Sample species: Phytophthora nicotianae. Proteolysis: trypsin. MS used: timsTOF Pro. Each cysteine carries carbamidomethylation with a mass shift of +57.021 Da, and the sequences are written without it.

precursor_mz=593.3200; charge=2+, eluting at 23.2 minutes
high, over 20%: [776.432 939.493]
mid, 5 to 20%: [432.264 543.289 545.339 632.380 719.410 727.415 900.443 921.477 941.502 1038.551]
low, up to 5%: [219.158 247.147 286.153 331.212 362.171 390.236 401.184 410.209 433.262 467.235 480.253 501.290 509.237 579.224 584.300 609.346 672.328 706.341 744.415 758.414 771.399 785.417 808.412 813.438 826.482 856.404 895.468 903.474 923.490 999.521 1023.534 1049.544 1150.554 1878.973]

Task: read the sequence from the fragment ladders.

Since the precursor at m/z 593.3200 has charge 2+, its neutral mass is 1184.625 Da.

The y series is read from the C-terminus and starts from water plus a proton (19.018):
y 331.212: +312.194 = maybe R + R
y 432.264: +101.052 = T
y 545.339: +113.075 = L/I
y 632.380: +87.041 = S
y 719.410: +87.030 = S
y 776.432: +57.022 = G
y 939.493: +163.061 = Y
y 1038.551: +99.058 = V
The whole peptide (MH+) lies 147.08 above the last y ion, matching F

b-ion ladder, read starting at the N-terminus, from a single proton (1.007):
b2 247.147: +246.140 = maybe F + V; order not shown
b3 410.209: +163.062 = Y
b4 467.235: +57.026 = G

Combined: FVYGSSLT[312.194]. These steps give only the mass of each gap. Mass does not tell L from I, so L stands for either.

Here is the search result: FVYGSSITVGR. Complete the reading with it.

312.194 Da is VGR, whose residues add up to 312.191.
The peptide's calculated mass is 1184.619 Da.

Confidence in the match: high, 99%
Ion assignments: y9 = 939.493 | y8 = 776.432 | y7 = 719.410 | y6 = 632.380 | y9-18 = 921.477 | y4 = 432.264 | y10 = 1038.551 | y5 = 545.339 | b3 = 410.209 | y8-18 = 758.414 | b2 = 247.147 | y3 = 331.212 | b4 = 467.235
Likely interfering peptide: WVDLSPSEPR (2+, m/z 593.30): b3 = 401.184 | y7 = 785.417 | y8 = 900.443 | y9 = 999.521